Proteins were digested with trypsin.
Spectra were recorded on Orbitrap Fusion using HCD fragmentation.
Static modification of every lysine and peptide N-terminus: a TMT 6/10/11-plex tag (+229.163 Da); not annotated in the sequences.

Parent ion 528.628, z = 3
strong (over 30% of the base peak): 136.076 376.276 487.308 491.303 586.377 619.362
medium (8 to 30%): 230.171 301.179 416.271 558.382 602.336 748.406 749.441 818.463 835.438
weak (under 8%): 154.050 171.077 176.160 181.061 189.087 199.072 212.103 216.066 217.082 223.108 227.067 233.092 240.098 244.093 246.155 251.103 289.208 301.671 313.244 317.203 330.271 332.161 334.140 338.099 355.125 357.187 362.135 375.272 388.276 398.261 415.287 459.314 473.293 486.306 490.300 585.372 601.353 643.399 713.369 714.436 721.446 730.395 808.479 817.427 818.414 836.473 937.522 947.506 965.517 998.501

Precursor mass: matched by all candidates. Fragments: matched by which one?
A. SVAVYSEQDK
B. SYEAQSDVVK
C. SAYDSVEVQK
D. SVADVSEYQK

The answer is A. Per candidate, the matched b and y ions number 14 for A, 2 for B, 2 for C and 5 for D.

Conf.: 99%
Fragment annotation: 136.08 imm(Y), 189.09 SE-CO internal, 199.07 SE-H2O internal, 217.08 SE internal, 223.11 YS-CO internal, 230.17 whole tag, 233.09 YS-H2O internal, 244.09 QD internal, 246.16 y2^2, 251.10 YS internal, 289.21 a1, 301.18 y3-H2O^2, 301.67 y3-NH3^2, 317.20 b1, 376.28 y1, 388.28 a2, 398.26 b2-H2O, 416.27 b2, 459.31 a3, 473.29 y2-H2O, 487.31 b3, 491.30 y2, 558.38 a4, 586.38 b4, 601.35 y3-H2O, 602.34 y3-NH3, 619.36 y3, 721.45 a5, 730.40 y4-H2O, 748.41 y4, 749.44 b5, 808.48 a6, 817.43 y5-H2O, 818.41 y5-NH3, 818.46 b6-H2O, 835.44 y5, 836.47 b6, 937.52 a7, 947.51 b7-H2O, 965.52 b7, 998.50 y6